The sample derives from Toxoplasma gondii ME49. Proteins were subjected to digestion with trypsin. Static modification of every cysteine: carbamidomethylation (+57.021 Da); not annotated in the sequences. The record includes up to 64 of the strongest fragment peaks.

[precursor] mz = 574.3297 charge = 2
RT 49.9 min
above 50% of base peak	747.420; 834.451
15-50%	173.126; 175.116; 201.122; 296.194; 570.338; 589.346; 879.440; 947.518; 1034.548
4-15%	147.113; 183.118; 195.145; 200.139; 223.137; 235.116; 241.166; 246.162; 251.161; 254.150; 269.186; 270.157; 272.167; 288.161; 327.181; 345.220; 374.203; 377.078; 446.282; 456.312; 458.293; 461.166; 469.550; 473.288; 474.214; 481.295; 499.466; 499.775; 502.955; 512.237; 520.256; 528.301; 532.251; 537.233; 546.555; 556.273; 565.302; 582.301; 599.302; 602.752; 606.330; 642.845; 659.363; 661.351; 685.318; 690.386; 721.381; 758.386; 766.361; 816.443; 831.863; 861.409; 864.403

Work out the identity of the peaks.
175.116 y1 +R | 345.220 y3 +VA | 589.346 y5 +MI | 690.386 y6 +T | 747.420 y7 +G | 374.203 y7^2 | 834.451 y8 +S | 947.518 y9 +L | 1034.548 y10 +S | 201.122 b2 +LS | 816.443 y8-18 | 296.194 b3-18 | 173.126 a2

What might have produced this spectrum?
* LSLSGTMIVAR 99%

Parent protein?
Fumarate hydratase (TGME49_267330, S8EVV6), residues 619 to 629.